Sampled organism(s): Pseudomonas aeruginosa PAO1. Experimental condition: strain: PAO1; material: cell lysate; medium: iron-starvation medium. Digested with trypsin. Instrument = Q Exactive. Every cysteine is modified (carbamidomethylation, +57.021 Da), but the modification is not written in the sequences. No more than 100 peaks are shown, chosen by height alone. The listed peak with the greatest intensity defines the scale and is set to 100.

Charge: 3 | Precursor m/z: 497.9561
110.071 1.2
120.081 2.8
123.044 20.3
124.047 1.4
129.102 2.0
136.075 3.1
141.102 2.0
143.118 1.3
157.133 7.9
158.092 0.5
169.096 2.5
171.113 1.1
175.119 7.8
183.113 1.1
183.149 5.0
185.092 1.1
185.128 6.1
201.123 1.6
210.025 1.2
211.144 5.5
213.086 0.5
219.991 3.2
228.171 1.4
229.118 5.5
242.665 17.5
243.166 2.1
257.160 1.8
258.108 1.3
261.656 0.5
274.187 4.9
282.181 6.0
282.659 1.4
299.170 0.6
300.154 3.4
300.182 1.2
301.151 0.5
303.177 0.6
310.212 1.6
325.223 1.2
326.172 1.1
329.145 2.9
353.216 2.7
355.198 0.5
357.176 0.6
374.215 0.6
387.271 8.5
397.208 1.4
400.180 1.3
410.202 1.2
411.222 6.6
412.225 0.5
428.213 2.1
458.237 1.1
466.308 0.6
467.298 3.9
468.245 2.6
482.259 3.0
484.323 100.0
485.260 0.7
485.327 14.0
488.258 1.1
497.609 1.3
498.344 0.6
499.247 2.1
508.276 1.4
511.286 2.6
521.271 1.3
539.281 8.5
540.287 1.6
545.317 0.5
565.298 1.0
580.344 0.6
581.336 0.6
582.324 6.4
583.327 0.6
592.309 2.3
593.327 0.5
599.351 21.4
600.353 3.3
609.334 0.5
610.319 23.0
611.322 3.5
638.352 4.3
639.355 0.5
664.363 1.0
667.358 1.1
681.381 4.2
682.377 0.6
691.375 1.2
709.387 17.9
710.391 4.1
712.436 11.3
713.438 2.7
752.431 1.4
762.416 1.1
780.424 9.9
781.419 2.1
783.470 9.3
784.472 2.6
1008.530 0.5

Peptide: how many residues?
15 residues.

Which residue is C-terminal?
Arginine, written R.

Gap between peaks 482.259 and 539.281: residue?
The spacing of 57.022 matches glycine (G), whose residue mass is 57.021.

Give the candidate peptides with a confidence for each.
APLAEGAVALDPLVR [near certain, 99%]

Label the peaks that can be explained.
484.323 [y4], 610.319 [b7], 599.351 [y5], 709.387 [b8], 242.665 [y4^2+], 485.327 [y4 isotope], 712.436 [y6], 780.424 [b9], 783.470 [y7], 387.271 [y3], 539.281 [b6], 157.133 [LA-28 internal], 175.119 [y1], 411.222 [PLAE internal], 582.324 [y5-17], 185.128 [LA internal], 282.181 [b3], 211.144 [PL internal], 229.118 [LD internal], 183.149 [PL-28 internal], 274.187 [y2], 710.391 [b8 isotope], 467.298 [y4-17], 611.322 [b7 isotope], 300.154 [ALD internal], 600.353 [y5 isotope], 482.259 [b5], 329.145 [AEGA internal], 353.216 [b4], 713.438 [y6 isotope], 468.245 [PLAEG internal], 511.286 [a6], 784.472 [y7 isotope], 169.096 [b2], 592.309 [b7-18], 243.166 [y4^2+ isotope], 141.102 [a2], 257.160 [y2-17], 310.212 [PLV internal], 540.287 [b6 isotope], 201.123 [LD-28 internal], 397.208 [ALDP internal], 752.431 [a9], 258.108 [AEG internal], 143.118 [AV-28 internal], 521.271 [b6-18], 300.182 [y5^2+], 691.375 [b8-18], 325.223 [a4], 762.416 [b9-18], 185.092 [DP-28 internal], 171.113 [AV internal], 326.172 [LDP internal], 357.176 [EGAV internal], 583.327 [y5-17 isotope], 581.336 [y5-18], 299.170 [GAVA internal], 158.092 [y1-17], 412.225 [PLAE internal isotope], 1008.530 [b11], 213.086 [DP internal]

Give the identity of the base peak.
m/z 484.323 is due to y4, that is, the last 4 residues (PLVR), charge 1+.

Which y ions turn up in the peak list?
y1, y2, y3, y4, y5, y6 and y7.

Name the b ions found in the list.
b2, b3, b4, b5, b6, b7, b8, b9 and b11.

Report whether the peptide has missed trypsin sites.
Missed cleavages: none.